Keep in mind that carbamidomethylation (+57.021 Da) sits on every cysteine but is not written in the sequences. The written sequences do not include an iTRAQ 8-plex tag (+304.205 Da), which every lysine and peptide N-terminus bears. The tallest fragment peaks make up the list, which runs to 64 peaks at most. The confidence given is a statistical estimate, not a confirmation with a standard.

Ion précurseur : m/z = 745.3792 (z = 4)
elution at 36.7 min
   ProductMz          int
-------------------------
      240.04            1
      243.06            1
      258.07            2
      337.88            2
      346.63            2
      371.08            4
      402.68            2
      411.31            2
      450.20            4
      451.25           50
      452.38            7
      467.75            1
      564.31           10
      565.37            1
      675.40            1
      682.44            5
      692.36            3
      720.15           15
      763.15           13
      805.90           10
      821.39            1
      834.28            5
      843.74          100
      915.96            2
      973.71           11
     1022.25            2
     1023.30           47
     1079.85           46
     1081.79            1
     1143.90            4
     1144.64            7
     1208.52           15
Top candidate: EYGADELFDYHDADVIEQIK
Probability: 0.90
Formula: C120[13C]14H200N30[15N]2O44
Monoisotopic mass: 2977.4807 Da
Precursor mass error: +2.4 ppm
Bond coverage: 6 of 19
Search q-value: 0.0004
Taxon: Saccharomyces cerevisiae
Measured neutral mass: 2977.488 Da
Order not fixed by the main ion series: E1-D14
Annotation: 451.25: y1, 564.31: y2, 692.36: y3, 973.71: b14 2+, 1023.30: b15 2+, 1079.85: b16 2+, 1143.90: b17 2+, 1208.52: b18 2+, 452.38: y1 isotope, 565.37: y2 isotope

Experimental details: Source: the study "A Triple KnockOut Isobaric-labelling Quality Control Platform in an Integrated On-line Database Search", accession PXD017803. Taxon: Saccharomyces cerevisiae. Peptides were produced with trypsin as the protease. Frag. method: CID. Fragment tolerance: 0.5 m/z.